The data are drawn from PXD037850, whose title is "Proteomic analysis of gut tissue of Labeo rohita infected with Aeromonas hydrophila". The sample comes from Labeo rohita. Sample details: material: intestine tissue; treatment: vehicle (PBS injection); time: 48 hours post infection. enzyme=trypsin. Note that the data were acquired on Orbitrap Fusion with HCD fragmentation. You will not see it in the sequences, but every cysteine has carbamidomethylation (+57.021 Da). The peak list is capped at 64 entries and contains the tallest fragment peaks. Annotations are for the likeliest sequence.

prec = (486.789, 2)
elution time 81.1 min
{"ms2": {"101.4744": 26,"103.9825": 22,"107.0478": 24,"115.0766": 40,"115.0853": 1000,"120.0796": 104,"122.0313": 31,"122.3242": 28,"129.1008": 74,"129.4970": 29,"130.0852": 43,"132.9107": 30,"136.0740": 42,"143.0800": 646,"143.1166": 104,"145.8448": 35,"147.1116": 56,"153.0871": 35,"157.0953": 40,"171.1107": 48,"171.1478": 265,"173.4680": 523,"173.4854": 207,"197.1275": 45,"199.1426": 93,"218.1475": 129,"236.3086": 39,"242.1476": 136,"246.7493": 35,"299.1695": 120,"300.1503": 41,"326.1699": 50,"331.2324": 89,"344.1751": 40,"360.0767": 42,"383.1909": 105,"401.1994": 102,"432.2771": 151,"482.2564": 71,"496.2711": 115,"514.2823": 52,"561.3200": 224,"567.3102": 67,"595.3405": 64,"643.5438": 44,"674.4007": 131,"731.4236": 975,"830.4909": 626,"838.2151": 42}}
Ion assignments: 115.0853 = a1, 129.1008 = y1-H2O, 130.0852 = y1-NH3, 143.0800 = b1, 143.1166 = int(GL-CO), 147.1116 = y1, 157.0953 = int(VG), 171.1107 = int(GL), 218.1475 = y2, 242.1476 = b2, 299.1695 = b3, 300.1503 = int(GLE), 331.2324 = y3, 401.1994 = int(GLET), 432.2771 = y4, 561.3200 = y5, 674.4007 = y6, 731.4236 = y7, 830.4909 = y8
Top candidate: (carb)-VVGLETIAK - 0.80
Neutral mass: 971.563 Da